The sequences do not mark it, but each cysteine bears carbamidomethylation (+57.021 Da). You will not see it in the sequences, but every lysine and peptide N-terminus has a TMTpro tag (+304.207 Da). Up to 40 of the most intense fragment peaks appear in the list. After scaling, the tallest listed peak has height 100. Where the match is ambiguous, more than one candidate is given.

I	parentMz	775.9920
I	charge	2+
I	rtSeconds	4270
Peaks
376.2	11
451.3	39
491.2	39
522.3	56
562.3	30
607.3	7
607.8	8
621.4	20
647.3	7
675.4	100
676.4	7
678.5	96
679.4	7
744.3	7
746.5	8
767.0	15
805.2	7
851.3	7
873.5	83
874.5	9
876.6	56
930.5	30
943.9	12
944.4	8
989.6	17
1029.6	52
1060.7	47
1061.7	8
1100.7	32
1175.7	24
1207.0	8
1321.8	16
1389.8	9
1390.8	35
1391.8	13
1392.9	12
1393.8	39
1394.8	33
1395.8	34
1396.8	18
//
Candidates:
1. ADAIVVGVAK	99%
PTMs: only the fixed ones
Elemental formula: C58[13C]14H125N13[15N]4O19
Theoretical neutral mass: 1549.9689 Da
Precursor mass error: +0.4 ppm
Intensity explained: 74%
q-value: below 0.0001
From protein: Probable cytosol aminopeptidase (pepA, A0ABY3WPT3)
Position in protein: 16-25
Observed mass: 1549.969 Da
Marked peaks:
* 451.3 = y1+ +K
* 522.3 = y2+ +A
* 621.4 = y3+ +V
* 678.5 = y4+ +G
* 876.6 = y6+ +VV
* 989.6 = y7+ +I
* 1060.7 = y8+ +A
* 1175.7 = y9+ +D
* 376.2 = b1+ +A
* 491.2 = b2+ +D
* 562.3 = b3+ +A
* 675.4 = b4+ +I
* 873.5 = b6+ +VV
* 930.5 = b7+ +G
* 1029.6 = b8+ +V
* 1100.7 = b9+ +A
* 647.3 = a4+
* 746.5 = a5+
* 767.0 = prec-H2O++
* 676.4 = b4+ iso1
* 679.4 = y4+ iso1
* 874.5 = b6+ iso1
* 1061.7 = y8+ iso1

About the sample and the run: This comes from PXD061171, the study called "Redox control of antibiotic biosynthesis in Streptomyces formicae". The biological source of the sample is Streptomyces formicae. Experimental condition: material: whole-cell biomass; medium: SFM agar; time: 5 days growth. The protease here was trypsin. Fragmentation by CID; spectra measured on Orbitrap Eclipse. The fragment scans are low resolution (about ±0.5 m/z).